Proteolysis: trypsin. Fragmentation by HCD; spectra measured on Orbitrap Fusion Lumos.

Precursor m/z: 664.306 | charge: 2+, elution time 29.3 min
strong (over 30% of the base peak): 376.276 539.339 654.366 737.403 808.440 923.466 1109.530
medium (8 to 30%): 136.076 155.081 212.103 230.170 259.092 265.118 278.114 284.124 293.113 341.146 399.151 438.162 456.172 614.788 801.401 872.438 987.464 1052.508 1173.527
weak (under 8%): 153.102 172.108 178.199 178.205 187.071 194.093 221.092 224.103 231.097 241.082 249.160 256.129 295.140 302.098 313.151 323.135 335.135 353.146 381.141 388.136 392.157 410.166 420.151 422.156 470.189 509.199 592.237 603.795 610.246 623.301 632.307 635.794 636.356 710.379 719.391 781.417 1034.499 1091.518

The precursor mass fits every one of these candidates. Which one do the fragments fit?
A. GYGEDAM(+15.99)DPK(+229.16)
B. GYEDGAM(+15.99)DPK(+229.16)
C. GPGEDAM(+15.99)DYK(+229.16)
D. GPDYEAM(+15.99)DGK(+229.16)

Option C, GPGEDAM(+15.99)DYK(+229.16). Matched b and y ions stand at 4 for A, 3 for B, 12 for C and 4 for D.

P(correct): 0.99
Ion assignments:
m/z 376.28: y1
m/z 539.34: y2
m/z 654.37: y3
m/z 801.40: y4
m/z 872.44: y5
m/z 987.46: y6
m/z 1173.53: y8
m/z 635.79: y9(2+)
m/z 155.08: b2
m/z 212.10: b3
m/z 341.15: b4
m/z 456.17: b5
m/z 636.36: y3-H2O
m/z 737.40: y4-CH4SO
m/z 808.44: y5-CH4SO
m/z 923.47: y6-CH4SO
m/z 1052.51: y7-CH4SO
m/z 1109.53: y8-CH4SO
m/z 603.80: y9-CH4SO(2+)
m/z 194.09: b3-H2O
m/z 323.14: b4-H2O
m/z 438.16: b5-H2O
m/z 509.20: b6-H2O
m/z 610.25: b7-CH4SO
m/z 313.15: a4
m/z 632.31: prec-CH4SO(2+)
m/z 187.07: int(GE)
m/z 284.12: int(PGE)
m/z 302.10: int(GED)
m/z 399.15: int(PGED)
m/z 470.19: int(PGEDA)
m/z 136.08: Imm-Y
m/z 230.17: whole tag